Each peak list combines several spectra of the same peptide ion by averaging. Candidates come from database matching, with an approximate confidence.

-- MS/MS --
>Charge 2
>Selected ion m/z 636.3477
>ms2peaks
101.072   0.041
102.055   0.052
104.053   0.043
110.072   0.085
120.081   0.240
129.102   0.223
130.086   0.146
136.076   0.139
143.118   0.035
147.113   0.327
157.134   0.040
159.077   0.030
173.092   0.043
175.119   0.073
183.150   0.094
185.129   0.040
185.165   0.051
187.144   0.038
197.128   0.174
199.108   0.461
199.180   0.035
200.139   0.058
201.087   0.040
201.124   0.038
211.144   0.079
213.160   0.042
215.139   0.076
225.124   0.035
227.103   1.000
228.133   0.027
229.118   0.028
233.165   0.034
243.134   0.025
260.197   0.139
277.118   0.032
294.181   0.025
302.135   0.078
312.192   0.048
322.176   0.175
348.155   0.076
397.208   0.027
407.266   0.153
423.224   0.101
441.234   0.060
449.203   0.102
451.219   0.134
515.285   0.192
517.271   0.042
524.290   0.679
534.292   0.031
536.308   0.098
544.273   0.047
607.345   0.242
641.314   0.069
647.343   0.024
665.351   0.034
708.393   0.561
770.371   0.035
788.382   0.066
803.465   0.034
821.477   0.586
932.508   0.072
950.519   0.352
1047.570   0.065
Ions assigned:
int PE: 227.103
y_9²⁺: 524.290
y_7: 821.477
y_6: 708.393
int PE-CO: 199.108
y_8: 950.519
y_1: 147.113
y_5: 607.345
F immonium: 120.081
y_1-H2O: 129.102
y_9-H2O²⁺: 515.285
b_3: 322.176
a_2: 197.128
y_3: 407.266
y_1-NH3: 130.086
y_2: 260.197
b_4: 451.219
int TAEF: 449.203
a_4: 423.224
y_4: 536.308
int LP-CO: 183.150
int LP: 211.144
int TAE: 302.135
int LT: 215.139
int AEF: 348.155
y_8-H2O: 932.508
int PELTAE: 641.314
y_9: 1047.570
int PELT: 441.234
E immonium: 102.055
int TA: 173.092
int AE: 201.087
int LT-CO: 187.144
b_2: 225.124
b_6: 665.351
y_7-H2O: 803.465
int EF: 277.118
a_3: 294.181
int EL: 243.134
b_6-H2O: 647.343
Assignment: E[Glu->pyro-Glu]LPELTAEFIK, probability 99%
Mods: cyclisation to pyroglutamate on E1
Elemental formula: C60H94N12O18
Intensity explained: 86%
Bond coverage: 9 of 10
Taxon: Escherichia coli
Stretches of unproven order: E1-L2

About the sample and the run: organism=Escherichia coli. Spectra were acquired by HCD fragmentation.